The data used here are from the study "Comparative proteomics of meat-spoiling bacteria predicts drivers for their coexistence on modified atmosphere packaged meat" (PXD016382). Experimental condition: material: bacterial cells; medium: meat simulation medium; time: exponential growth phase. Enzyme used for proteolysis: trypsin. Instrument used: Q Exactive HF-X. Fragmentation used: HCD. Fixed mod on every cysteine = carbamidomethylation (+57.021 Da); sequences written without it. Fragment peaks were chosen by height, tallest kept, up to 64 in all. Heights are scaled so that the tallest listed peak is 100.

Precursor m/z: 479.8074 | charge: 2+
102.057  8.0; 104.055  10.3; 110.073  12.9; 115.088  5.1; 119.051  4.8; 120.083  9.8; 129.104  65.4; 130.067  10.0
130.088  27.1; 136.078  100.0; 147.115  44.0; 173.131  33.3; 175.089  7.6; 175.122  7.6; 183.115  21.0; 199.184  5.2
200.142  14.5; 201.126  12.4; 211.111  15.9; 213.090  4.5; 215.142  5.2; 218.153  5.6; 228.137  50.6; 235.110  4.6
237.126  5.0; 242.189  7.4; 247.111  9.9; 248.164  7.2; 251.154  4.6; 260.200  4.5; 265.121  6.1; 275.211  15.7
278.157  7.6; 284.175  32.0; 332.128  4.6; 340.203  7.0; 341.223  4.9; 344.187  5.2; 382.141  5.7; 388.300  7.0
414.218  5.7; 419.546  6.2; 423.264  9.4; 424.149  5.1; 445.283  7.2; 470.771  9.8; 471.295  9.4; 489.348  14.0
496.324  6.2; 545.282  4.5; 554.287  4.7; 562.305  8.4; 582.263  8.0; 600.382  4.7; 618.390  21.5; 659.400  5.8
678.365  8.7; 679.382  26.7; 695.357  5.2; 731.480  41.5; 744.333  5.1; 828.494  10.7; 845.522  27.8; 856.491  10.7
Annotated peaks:
147.12  y1
275.21  y2
388.30  y3
489.35  y4
618.39  y5
731.48  y6
845.52  y7
423.26  y7++
228.14  b2
341.22  b3
129.10  y1-H2O
130.09  y1-NH3
600.38  y5-H2O
828.49  y7-NH3
211.11  b2-NH3
554.29  b5-NH3
200.14  a2
471.30  precursor-NH3++
344.19  internal-LET
102.06  E immonium
Candidate sequences:
- LNLETLKK (99%)
PTMs: none | Elemental formula: C43H79N11O13 | Explained intensity: 45% | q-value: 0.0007